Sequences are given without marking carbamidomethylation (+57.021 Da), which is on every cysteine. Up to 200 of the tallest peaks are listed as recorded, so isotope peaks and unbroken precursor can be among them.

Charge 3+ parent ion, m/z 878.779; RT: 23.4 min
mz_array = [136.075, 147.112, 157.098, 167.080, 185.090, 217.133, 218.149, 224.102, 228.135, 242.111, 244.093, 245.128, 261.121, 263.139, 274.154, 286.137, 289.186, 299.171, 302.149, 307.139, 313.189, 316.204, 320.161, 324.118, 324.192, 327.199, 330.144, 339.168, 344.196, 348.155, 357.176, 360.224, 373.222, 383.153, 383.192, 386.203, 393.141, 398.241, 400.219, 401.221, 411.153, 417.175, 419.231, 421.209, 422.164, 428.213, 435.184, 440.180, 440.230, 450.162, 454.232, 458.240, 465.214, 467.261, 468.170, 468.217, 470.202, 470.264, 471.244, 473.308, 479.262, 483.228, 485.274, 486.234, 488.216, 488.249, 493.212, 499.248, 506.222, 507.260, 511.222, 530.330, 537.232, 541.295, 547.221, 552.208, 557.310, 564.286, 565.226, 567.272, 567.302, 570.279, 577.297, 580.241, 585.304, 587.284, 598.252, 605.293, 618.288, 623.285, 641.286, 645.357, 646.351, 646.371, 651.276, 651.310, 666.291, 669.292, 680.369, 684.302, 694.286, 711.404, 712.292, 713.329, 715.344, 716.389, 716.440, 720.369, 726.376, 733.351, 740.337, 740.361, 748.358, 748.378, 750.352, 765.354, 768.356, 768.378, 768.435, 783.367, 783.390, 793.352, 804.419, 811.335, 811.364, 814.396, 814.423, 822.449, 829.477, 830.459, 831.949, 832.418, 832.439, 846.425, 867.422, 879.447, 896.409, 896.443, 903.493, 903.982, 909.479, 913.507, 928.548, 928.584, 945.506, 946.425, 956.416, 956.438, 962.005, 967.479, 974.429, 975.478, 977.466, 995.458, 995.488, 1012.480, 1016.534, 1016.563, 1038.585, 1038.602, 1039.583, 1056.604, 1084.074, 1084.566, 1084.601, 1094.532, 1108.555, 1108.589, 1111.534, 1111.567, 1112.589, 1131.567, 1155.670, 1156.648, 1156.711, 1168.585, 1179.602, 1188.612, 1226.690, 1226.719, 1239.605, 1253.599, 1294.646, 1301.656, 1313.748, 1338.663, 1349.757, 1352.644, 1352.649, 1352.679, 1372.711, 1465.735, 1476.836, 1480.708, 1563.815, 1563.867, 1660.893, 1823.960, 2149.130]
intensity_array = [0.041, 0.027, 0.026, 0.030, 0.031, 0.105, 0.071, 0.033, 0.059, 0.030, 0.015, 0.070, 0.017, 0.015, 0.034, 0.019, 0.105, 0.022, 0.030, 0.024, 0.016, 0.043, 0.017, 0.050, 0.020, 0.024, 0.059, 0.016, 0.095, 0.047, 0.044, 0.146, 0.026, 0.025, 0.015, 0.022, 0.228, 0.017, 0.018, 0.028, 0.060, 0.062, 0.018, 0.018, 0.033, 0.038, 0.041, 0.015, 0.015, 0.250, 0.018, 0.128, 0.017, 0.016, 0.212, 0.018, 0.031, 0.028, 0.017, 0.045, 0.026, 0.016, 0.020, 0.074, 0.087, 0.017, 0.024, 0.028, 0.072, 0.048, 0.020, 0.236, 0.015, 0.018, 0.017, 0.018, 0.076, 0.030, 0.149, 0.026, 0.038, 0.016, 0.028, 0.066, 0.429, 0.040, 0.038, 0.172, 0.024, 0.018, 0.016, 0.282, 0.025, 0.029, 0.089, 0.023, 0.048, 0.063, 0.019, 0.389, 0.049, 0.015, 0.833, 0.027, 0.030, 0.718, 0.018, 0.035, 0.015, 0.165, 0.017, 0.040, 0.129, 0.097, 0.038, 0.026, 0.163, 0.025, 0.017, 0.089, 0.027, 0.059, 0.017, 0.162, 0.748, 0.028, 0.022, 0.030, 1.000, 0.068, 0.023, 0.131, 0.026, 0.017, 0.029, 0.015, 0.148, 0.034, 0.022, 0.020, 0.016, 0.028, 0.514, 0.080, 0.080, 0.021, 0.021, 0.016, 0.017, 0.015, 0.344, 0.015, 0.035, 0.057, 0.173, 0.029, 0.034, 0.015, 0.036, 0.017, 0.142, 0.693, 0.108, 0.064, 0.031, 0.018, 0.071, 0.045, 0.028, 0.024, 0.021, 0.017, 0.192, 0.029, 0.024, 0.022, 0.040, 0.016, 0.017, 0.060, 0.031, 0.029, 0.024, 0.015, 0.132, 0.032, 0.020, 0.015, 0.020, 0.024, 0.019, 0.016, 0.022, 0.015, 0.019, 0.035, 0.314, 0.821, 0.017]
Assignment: (pyro)-QDPSGPFVYPSYSAVQVIADGIAAAK
Conf.: very strong
Chemical formula: C121H180N28O38
Calculated monoisotopic mass: 2633.3013 Da
Matched intensity: 71%
Observed mass: 2633.315 Da
Order taken from the database: Q1-P3, S11-Y12
Labelled peaks:
y1 147.112
y2 218.149
y3 289.186
y4 360.224
y5 473.308
y6 530.330
y7 645.357
y8 716.389
y9 829.477
y10 928.548
y11 1056.604
y12 1155.670
y13 1226.719
y14 1313.748
y16 1563.815
y17 1660.893
y18 1823.960
y19++ 962.005
y21++ 1084.074
y22++ 1112.589
b3 324.118
b4 411.153
b5 468.170
b6 565.226
b7 712.292
b8 811.364
b9 974.429
y11-H2O 1038.585
y11-NH3 1039.583
y17-NH3++ 822.449
y18-NH3++ 903.982
y21-H2O 2149.130
b4-H2O 393.141
b5-H2O 450.162
b6-H2O 547.221
b7-H2O 694.286
b8-H2O 793.352
b9-H2O 956.416
a4 383.153
a5 440.180
a6 537.232
a7 684.302
a8 783.367
a9 946.425
internal-PS-CO 157.098
internal-PS-H2O 167.080
internal-PS 185.090
internal-PF-CO 217.133
internal-PSG-H2O 224.102
internal-VQ 228.135
internal-PSG 242.111
internal-ADG 244.093
internal-PF 245.128
internal-YP 261.121
internal-VY 263.139
internal-DGI 286.137
internal-AVQ 299.171
internal-GPF 302.149
internal-GIAA 313.189
internal-YPS-H2O 330.144
internal-PSGP 339.168
internal-PFV 344.196
internal-YPS 348.155
internal-IADG 357.176
internal-SAVQ 386.203
internal-AVQV 398.241
internal-GPFV 401.221
internal-YSAV 421.209
internal-PSYS 435.184
internal-PSGPF 486.234
internal-PSYSA 506.222
internal-PFVY 507.260
internal-YPSY 511.222
internal-PSGPFV 585.304
internal-PSYSAV 605.293
imm Y 136.075
y21++ M+1 1084.566

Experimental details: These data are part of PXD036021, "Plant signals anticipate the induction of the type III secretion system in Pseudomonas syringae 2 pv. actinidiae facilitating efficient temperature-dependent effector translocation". organism=Pseudomonas syringae. The protease used was trypsin. Instrument | TripleTOF 5600.